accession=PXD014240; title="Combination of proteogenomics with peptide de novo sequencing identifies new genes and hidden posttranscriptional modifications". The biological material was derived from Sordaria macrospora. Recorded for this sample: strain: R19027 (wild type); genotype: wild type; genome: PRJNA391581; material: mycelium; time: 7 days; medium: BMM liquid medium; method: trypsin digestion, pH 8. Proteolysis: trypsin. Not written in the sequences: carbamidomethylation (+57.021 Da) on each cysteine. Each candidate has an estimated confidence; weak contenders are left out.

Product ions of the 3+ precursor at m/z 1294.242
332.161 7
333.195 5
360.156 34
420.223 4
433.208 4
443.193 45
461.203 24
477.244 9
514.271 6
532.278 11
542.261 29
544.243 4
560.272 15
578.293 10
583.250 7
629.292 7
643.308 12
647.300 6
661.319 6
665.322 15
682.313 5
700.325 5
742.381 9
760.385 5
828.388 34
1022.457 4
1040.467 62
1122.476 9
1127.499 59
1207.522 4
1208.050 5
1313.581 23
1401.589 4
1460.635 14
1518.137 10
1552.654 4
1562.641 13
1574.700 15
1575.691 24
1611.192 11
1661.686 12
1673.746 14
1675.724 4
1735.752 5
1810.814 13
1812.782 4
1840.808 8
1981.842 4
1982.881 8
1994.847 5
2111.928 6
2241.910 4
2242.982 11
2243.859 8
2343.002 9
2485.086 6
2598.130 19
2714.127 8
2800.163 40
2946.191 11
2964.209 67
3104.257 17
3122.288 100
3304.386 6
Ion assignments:
y2 +WK: 333.195
y3 +S: 420.223
y4 +G: 477.244
y5 +T: 578.293
y6 +S: 665.322
y7 +Y: 828.388
y9 +PD: 1040.467
y10 +S: 1127.499
y11 +W: 1313.581
y12 +F: 1460.635
y13 +N: 1574.700
y14 +V: 1673.746
y15 +H: 1810.814
y17 +GD: 1982.881
y18 +E: 2111.928
y23: 2598.130
y25 +SD: 2800.163
y33(2+): 1840.808
b5: 560.272
b6 +T: 661.319
b7 +V: 760.385
y9-H2O: 1022.457
y26-NH3: 2946.191
y28-NH3: 3104.257
y28-NH3(2+): 1552.654
y30-NH3: 3304.386
b5-H2O: 542.261
b6-H2O: 643.308
b7-H2O: 742.381
b28-H2O(2+): 1518.137
a5: 532.278
internal-PDF: 360.156
internal-TPDF: 461.203
internal-PDFTVS: 647.300
y13 isotope: 1575.691
Peptide: VTPDFTVSAYSDNAAVMEGDHVNFWSPDYSTGSWK (99%)
Theoretical neutral mass: 3879.6999 Da | Protein match: Phosphoribosylformylglycinamidine synthase (SMACR_03769, A0A8S8ZIR4) | Protein's organism: Sordaria macrospora | Residues whose order the peaks leave open: V1-T2, P3-F5, S8-Y10, S11-D12, N13-M17, G19-D20, P27-D28, W34-K35